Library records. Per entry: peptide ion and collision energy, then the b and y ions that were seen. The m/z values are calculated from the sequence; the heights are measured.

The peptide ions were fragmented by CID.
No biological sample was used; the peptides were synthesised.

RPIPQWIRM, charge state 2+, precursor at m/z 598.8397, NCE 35
254.1611 / 103 (b2); 303.1650 / 27 (y4(2+)); 306.1594 / 55 (y2); 367.1943 / 282 (y5(2+)); 367.2452 / 282 (b3); 389.7216 / 44 (b6(2+)); 415.7207 / 117 (y6(2+)); 419.2435 / 76 (y3); 446.2636 / 186 (b7(2+)); 464.2980 / 65 (b4)
472.2628 / 50 (y7(2+)); 520.7891 / 47 (y8(2+)); 524.3141 / 999 (b8(2+)); 592.3566 / 208 (b5); 605.3228 / 50 (y4); 733.3814 / 65 (y5); 778.4359 / 272 (b6); 830.4341 / 409 (y6); 891.5200 / 316 (b7); 943.5182 / 141 (y7)
1040.5709 / 738 (y8); 1047.6211 / 39 (b8)

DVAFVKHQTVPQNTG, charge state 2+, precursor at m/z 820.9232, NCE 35
286.1397 / 13 (b3); 291.1299 / 4 (y3); 399.2189 / 1 (b7(2+)); 419.1885 / 10 (y4); 433.2082 / 25 (b4); 463.2481 / 6 (b8(2+)); 491.2411 / 1 (y9(2+)); 516.2413 / 593 (y5); 532.2766 / 21 (b5); 555.2885 / 2 (y10(2+))
563.3062 / 22 (b10(2+)); 604.8228 / 8 (y11(2+)); 611.8326 / 3 (b11(2+)); 615.3097 / 41 (y6); 660.3715 / 7 (b6); 675.8619 / 26 (b12(2+)); 678.3569 / 46 (y12(2+)); 713.8755 / 35 (y13(2+)); 716.3574 / 13 (y7); 732.8834 / 53 (b13(2+))
763.4097 / 43 (y14(2+)); 783.4072 / 68 (b14(2+)); 797.4304 / 4 (b7); 844.4159 / 8 (y8); 925.4890 / 41 (b8); 981.4749 / 39 (y9); 1026.5367 / 43 (b9); 1109.5698 / 59 (y10); 1125.6051 / 999 (b10); 1208.6382 / 24 (y11)
1222.6578 / 8 (b11); 1350.7164 / 7 (b12); 1355.7067 / 6 (y12); 1426.7438 / 2 (y13); 1464.7594 / 1 (b13)

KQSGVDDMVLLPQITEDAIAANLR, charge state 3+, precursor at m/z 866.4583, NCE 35
257.1608 / 2 (b2); 288.2030 / 32 (y2); 308.1585 / 2 (b6(2+)); 329.2057 / 1 (y6(2+)); 344.1928 / 4 (b3); 401.2143 / 3 (b4); 402.2459 / 168 (y3); 422.2378 / 15 (y8(2+)); 431.1922 / 2 (b8(2+)); 473.2831 / 310 (y4)
480.7264 / 8 (b9(2+)); 486.7591 / 2 (y9(2+)); 500.2827 / 15 (b5); 537.2684 / 51 (b10(2+)); 537.2829 / 51 (y10(2+)); 544.3202 / 439 (y5); 593.8105 / 46 (b11(2+)); 593.8250 / 46 (y11(2+)); 615.3097 / 13 (b6); 642.3369 / 15 (b12(2+))
657.4042 / 184 (y6); 706.3661 / 999 (b13(2+)); 706.3806 / 999 (y13(2+)); 728.4413 / 81 (y7); 730.3366 / 30 (b7); 762.9081 / 354 (b14(2+)); 762.9227 / 354 (y14(2+)); 813.4320 / 98 (b15(2+)); 819.4647 / 63 (y15(2+)); 843.4683 / 172 (y8)
861.3771 / 1 (b8); 877.9533 / 17 (b16(2+)); 934.5192 / 9 (y17(2+)); 935.4667 / 69 (b17(2+)); 960.4455 / 111 (b9); 970.9854 / 280 (b18(2+)); 972.5109 / 198 (y9); 992.0326 / 6 (y18(2+)); 1027.5273 / 437 (b19(2+)); 1049.5460 / 34 (y19(2+))
1063.0459 / 481 (b20(2+)); 1073.5295 / 393 (b10); 1073.5586 / 393 (y10); 1098.5645 / 362 (b21(2+)); 1099.0803 / 362 (y20(2+)); 1127.5911 / 5 (y21(2+)); 1155.5859 / 136 (b22(2+)); 1186.6136 / 627 (b11); 1186.6426 / 627 (y11); 1212.1279 / 93 (b23(2+))
1235.1364 / 5 (y23(2+)); 1283.6664 / 3 (b12); 1314.7012 / 12 (y12); 1411.7250 / 221 (b13); 1411.7540 / 221 (y13); 1524.8091 / 21 (b14); 1524.8380 / 21 (y14); 1625.8567 / 2 (b15); 1637.9221 / 4 (y15); 1736.9905 / 1 (y16)
1754.8993 / 1 (b16); 1869.9263 / 1 (b17)

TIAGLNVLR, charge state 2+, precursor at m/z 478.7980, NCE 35
175.1190 / 21 (y1); 215.1390 / 263 (b2); 251.1608 / 1 (y4(2+)); 286.1761 / 58 (b3); 288.2030 / 39 (y2); 307.7029 / 5 (y5(2+)); 336.2136 / 1 (y6(2+)); 343.1976 / 12 (b4); 371.7321 / 77 (y7(2+)); 387.2714 / 25 (y3)
428.2742 / 24 (y8(2+)); 456.2816 / 33 (b5); 501.3144 / 111 (y4); 570.3246 / 6 (b6); 614.3984 / 36 (y5); 669.3930 / 13 (b7); 671.4199 / 176 (y6); 742.4570 / 999 (y7); 782.4771 / 14 (b8); 855.5411 / 1 (y8)

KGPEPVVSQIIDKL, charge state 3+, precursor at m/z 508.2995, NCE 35
255.1396 / 1 (b5(2+)); 260.1969 / 10 (y2); 283.1765 / 1 (b3); 301.1996 / 13 (y5(2+)); 304.6738 / 5 (b6(2+)); 354.2080 / 25 (b7(2+)); 365.2289 / 9 (y6(2+)); 375.2238 / 29 (y3); 397.7240 / 28 (b8(2+)); 408.7449 / 26 (y7(2+))
412.2191 / 16 (b4); 461.7533 / 48 (b9(2+)); 488.3079 / 147 (y4); 507.8133 / 1 (y9(2+)); 518.2953 / 76 (b10(2+)); 556.3397 / 4 (y10(2+)); 601.3920 / 44 (y5); 608.3402 / 31 (b6); 632.3508 / 29 (b12(2+)); 669.3874 / 3 (y12(2+))
696.3983 / 999 (b13(2+)); 707.4086 / 43 (b7); 729.4505 / 9 (y6); 794.4407 / 9 (b8); 816.4825 / 10 (y7); 915.5510 / 3 (y8); 922.4993 / 40 (b9); 1035.5834 / 6 (b10); 1148.6674 / 8 (b11); 1263.6943 / 7 (b12)

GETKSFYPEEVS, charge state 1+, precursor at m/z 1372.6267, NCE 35
416.2140 / 3 (b4); 503.2460 / 11 (b5); 560.2562 / 82 (y5); 650.3144 / 29 (b6); 723.3196 / 119 (y6); 813.3777 / 516 (b7); 870.3880 / 31 (y7); 910.4305 / 21 (b8); 957.4200 / 43 (y8); 1039.4731 / 89 (b9)
1085.5150 / 49 (y9); 1168.5157 / 298 (b10); 1186.5626 / 310 (y10); 1267.5841 / 999 (b11); 1315.6052 / 5 (y11)

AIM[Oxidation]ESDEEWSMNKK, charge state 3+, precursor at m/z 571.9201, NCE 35
185.1284 / 26 (b2); 195.1290 / 1 (y3(2+)); 275.2078 / 1 (y2); 332.1638 / 8 (b3); 389.2507 / 2 (y3); 397.2049 / 5 (y6(2+)); 461.2065 / 4 (b4); 461.7262 / 4 (y7(2+)); 520.2912 / 4 (y4); 526.2475 / 8 (y8(2+))
548.2385 / 37 (b5); 583.7610 / 4 (y9(2+)); 607.3232 / 2 (y5); 627.2770 / 18 (y10(2+)); 663.2654 / 11 (b6); 691.7983 / 87 (y11(2+)); 765.3160 / 999 (y12(2+)); 784.3238 / 1 (b13(2+)); 792.3080 / 1 (b7); 793.4025 / 5 (y6)
821.8580 / 3 (y13(2+)); 921.3506 / 2 (b8); 922.4451 / 1 (y7); 1051.4877 / 1 (y8); 1107.4299 / 1 (b9); 1166.5146 / 1 (y9); 1194.4619 / 1 (b10); 1253.5466 / 1 (y10); 1382.5892 / 1 (y11); 1439.5454 / 1 (b12)

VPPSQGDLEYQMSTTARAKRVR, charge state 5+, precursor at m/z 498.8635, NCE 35
175.1190 / 27 (y1); 197.1284 / 64 (b2); 210.4784 / 2 (y5(3+)); 215.6479 / 20 (y3(2+)); 262.5121 / 2 (y6(3+)); 274.1874 / 35 (y2); 279.6954 / 3 (y4(2+)); 286.1911 / 55 (y7(3+)); 294.1812 / 26 (b3); 315.2139 / 6 (y5(2+))
353.5562 / 36 (y9(3+)); 381.2133 / 51 (b4); 382.5669 / 9 (y10(3+)); 393.2645 / 619 (y6(2+)); 430.2885 / 32 (y3); 479.3069 / 135 (y8(2+)); 509.2718 / 138 (b5); 523.2877 / 999 (y13(3+)); 558.3834 / 21 (y4); 573.3467 / 67 (y10(2+))
629.4205 / 11 (y5); 638.8669 / 60 (y11(2+)); 642.3389 / 133 (y16(3+)); 681.3203 / 326 (b7); 687.6738 / 14 (b19(3+)); 702.8962 / 15 (y12(2+)); 704.0322 / 13 (y18(3+)); 733.0429 / 6 (y19(3+)); 739.7075 / 8 (b20(3+)); 765.3939 / 4 (y20(3+))
784.4279 / 6 (y13(2+)); 785.5217 / 3 (y6); 794.4043 / 126 (b8); 797.7448 / 6 (y21(3+)); 856.5588 / 2 (y7); 905.4913 / 39 (y15(2+)); 923.4469 / 141 (b9); 931.4411 / 1 (b17(2+)); 966.9597 / 1 (b18(2+)); 1055.5447 / 1 (y18(2+))
1086.5103 / 6 (b10); 1099.0608 / 1 (y19(2+)); 1214.5688 / 4 (b11)